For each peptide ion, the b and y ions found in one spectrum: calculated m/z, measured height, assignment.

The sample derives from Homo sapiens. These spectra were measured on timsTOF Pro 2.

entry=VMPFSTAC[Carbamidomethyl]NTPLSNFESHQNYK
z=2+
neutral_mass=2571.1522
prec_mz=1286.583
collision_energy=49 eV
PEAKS
552.278=100 "y4"
689.337=79 "y5"
905.411=39 "y7"
1109.475=26 "b10"
1463.691=79 "y12"

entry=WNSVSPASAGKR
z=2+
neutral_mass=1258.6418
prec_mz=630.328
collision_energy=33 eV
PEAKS
303.214=86 "y2"
431.272=53 "y4"
518.305=76 "y5"
686.394=100 "y7"
773.426=70 "y8"
872.495=15 "y9"
900.421=16 "b9"
959.527=70 "y10"
1073.570=18 "y11"

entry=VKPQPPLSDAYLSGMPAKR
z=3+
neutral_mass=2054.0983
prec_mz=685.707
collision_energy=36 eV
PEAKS
453.282=15 "b4"
471.304=98 "y4"
547.295=100 "y10++"
598.819=40 "b11++"
659.366=85 "y6"
746.398=96 "y7"
801.919=39 "y15++"
859.482=18 "y8"
962.531=42 "b9"
1033.568=34 "b10"
1093.582=30 "y10"
1196.631=18 "b11"
1208.609=33 "y11"

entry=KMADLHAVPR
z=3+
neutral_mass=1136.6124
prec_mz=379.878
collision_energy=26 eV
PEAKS
272.172=48 "y2"
290.172=27 "y5++"
346.714=44 "y6++"
371.240=56 "y3"
442.277=100 "y4"
446.207=24 "b4"
559.291=15 "b5"
579.336=27 "y5"
692.420=28 "y6"
807.447=13 "y7"
878.484=7 "y8"

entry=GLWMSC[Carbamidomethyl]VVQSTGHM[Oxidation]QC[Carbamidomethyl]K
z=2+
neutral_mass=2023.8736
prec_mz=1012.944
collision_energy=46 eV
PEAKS
357.192=100 "b3"
435.202=51 "y3"
488.233=54 "b4"
575.265=56 "b5"
776.318=24 "y6"
877.365=29 "y7"
964.398=61 "y8"
1061.491=27 "b9"
1092.456=83 "y9"
1191.525=59 "y10"
1537.656=24 "y13"

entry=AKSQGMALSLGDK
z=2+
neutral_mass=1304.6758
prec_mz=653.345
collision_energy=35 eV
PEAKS
200.139=48 "b2"
262.140=47 "y2"
319.161=89 "y3"
432.245=53 "y4"
519.277=100 "y5"
603.292=50 "b6"
632.361=50 "y6"
703.398=36 "y7"
787.413=20 "b8"
834.439=23 "y8"
891.460=41 "y9"
1019.519=11 "y10"
1106.551=23 "y11"
1159.578=39 "b12"

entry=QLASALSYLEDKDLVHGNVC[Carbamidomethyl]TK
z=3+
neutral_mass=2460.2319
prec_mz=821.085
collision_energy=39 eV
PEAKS
242.150=45 "b2"
248.160=73 "y2"
313.187=42 "b3"
400.219=67 "b4"
408.191=21 "y3"
408.195=66 "y7++"
471.256=13 "b5"
507.260=55 "y4"
514.271=58 "y9++"
635.832=83 "y11++"
671.372=73 "b7"
678.324=10 "y6"
693.346=24 "y12++"
717.859=89 "b13++"
757.867=25 "y13++"
814.409=30 "y14++"
815.383=22 "y7"
895.941=37 "y15++"
914.451=38 "y8"
939.457=26 "y16++"
995.999=34 "y17++"
1027.535=36 "y9"
1031.517=10 "y18++"
1075.033=55 "y19++"
1076.562=46 "b10"
1110.552=100 "y20++"
1142.562=11 "y10"
1167.094=91 "y21++"
1385.684=10 "y12"
1514.727=10 "y13"

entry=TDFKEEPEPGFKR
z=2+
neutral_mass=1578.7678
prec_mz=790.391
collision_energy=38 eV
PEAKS
303.214=7 "y2"
364.150=14 "b3"
492.245=16 "b4"
507.304=27 "y4"
604.357=47 "y5"
621.288=30 "b5"
750.330=46 "b6"
830.452=100 "y7"
959.495=21 "y8"
976.426=8 "b8"
1088.537=42 "y9"
1216.632=8 "y10"
1277.568=14 "b11"
1405.663=23 "b12"

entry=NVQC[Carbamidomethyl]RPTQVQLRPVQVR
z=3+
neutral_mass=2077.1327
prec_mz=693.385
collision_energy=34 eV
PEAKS
342.177=89 "b3"
434.280=27 "y7++"
542.272=51 "b9++"
598.367=58 "y5"
658.309=75 "b5"
710.923=66 "y12++"
952.518=100 "b16++"
1083.536=51 "b9"